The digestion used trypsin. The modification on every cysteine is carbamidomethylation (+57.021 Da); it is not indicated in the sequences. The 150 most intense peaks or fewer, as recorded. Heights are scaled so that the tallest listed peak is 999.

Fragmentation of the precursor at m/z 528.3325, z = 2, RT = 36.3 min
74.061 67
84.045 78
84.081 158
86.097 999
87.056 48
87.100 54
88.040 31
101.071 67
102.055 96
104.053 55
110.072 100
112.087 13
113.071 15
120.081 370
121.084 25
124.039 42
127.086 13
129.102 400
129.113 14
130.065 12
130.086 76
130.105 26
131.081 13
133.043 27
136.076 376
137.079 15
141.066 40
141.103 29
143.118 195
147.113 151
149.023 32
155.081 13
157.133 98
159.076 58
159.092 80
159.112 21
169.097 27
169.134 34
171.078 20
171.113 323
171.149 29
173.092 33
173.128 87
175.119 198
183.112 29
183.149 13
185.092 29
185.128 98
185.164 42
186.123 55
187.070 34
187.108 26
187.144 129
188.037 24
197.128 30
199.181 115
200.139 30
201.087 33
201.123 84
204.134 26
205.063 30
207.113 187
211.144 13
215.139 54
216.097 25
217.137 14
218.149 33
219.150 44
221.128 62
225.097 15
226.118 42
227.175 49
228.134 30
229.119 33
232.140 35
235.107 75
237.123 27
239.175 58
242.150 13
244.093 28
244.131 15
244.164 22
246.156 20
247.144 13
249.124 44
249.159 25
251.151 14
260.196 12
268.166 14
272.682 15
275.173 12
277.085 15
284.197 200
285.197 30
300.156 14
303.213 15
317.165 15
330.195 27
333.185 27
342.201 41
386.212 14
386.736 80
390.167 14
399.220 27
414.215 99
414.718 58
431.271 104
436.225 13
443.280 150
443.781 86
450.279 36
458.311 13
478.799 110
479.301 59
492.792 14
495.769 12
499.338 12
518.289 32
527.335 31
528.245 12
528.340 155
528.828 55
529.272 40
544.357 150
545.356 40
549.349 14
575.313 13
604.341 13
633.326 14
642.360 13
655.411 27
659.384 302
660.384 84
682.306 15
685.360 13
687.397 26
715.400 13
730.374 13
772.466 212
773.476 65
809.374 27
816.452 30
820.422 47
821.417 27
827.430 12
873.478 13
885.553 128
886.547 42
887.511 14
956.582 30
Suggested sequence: VALLDLGAKR
How sure: near certain
Also possible: none found
PTMs: none
Calculated mass: 1054.6499 Da
Error: +0.5 ppm
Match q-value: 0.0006
Measured neutral mass: 1054.650 Da
Stretches of unproven order: G7-A8
Annotated peaks: 84.081 is immonium K-NH3 | 86.097 is immonium L/I | 87.100 is immonium L/I 13C | 88.040 is immonium D | 112.087 is immonium R-NH3 | 129.113 is immonium R | 143.118 is a2 | 171.113 is b2 | 175.119 is y1 | 242.150 is int(LGA) | 272.682 is y5(2+) | 284.197 is b3 | 285.197 is b3 13C | 303.213 is y2 | 330.195 is y6(2+) | 342.201 is int(LLD) | 386.736 is y7(2+) | 431.271 is y4 | 443.280 is y8(2+) | 443.781 is y8(2+) 13C | 478.799 is y9(2+) | 479.301 is y9(2+) 13C | 544.357 is y5 | 545.356 is y5 13C | 642.360 is y6-NH3 | 659.384 is y6 | 660.384 is y6 13C | 772.466 is y7 | 773.476 is y7 13C | 885.553 is y8 | 956.582 is y9